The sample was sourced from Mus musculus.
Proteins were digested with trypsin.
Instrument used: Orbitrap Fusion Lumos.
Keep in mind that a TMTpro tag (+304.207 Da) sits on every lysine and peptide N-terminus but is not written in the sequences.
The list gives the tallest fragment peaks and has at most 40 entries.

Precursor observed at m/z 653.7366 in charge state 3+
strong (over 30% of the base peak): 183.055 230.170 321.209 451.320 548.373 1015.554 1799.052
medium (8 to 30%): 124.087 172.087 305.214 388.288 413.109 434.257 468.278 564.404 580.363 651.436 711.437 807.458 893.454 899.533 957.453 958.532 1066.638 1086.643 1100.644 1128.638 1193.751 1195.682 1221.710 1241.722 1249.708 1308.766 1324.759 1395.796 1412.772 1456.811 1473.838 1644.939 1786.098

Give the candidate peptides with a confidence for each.
EKAEELSLK (prob. 0.99)

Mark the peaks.
y1 at 451.320, y2 at 564.404, y3 at 651.436, b1 at 434.257, b4 at 1066.638, b5 at 1195.682, b6 at 1308.766, b7 at 1395.796, cleaved tag at 305.214

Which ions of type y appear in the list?
y1, y2 and y3.

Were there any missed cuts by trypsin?
The count is 1, after K2.